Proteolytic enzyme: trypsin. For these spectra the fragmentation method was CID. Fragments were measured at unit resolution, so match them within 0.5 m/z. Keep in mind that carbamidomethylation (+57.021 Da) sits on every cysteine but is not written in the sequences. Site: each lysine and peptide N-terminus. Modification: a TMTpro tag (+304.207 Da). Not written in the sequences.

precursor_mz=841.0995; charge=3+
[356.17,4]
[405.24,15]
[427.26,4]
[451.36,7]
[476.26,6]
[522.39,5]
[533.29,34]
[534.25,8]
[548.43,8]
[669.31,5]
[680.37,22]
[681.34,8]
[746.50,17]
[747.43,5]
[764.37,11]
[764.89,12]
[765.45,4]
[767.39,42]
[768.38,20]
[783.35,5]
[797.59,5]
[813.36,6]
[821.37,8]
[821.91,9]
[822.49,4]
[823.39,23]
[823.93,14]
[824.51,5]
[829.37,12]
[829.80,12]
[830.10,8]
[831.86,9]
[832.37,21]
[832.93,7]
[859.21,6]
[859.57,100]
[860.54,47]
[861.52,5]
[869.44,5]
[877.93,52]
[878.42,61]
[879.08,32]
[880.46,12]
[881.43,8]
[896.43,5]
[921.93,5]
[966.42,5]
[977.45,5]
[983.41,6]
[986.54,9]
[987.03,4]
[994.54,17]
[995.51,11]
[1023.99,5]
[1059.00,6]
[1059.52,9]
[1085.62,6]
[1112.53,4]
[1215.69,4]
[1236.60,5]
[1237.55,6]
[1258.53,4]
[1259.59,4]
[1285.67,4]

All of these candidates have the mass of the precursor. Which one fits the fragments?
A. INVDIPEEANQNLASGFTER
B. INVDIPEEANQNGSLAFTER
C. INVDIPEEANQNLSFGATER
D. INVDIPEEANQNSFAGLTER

The answer is C, INVDIPEEANQNLSFGATER. Match counts for b and y ions: 12 for A, 12 for B, 14 for C and 11 for D.

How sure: near certain, 99%
Peak annotations: y3 = 405.24, y4 = 476.26, y5 = 533.29, y6 = 680.37, y7 = 767.39, y8 = 880.46, y9 = 994.54, y11 = 1236.60, y14^2 = 783.35, y15^2 = 832.37, b4 = 746.50, b5 = 859.57, b7 = 1085.62, b9 = 1285.67, b11^2 = 764.89, b12^2 = 821.91, b13^2 = 878.42, b17^2 = 1059.52, y5 M+1 = 534.25, y6 M+1 = 681.34, b4 M+1 = 747.43, y7 M+1 = 768.38, b5 M+1 = 860.54, y8 M+1 = 881.43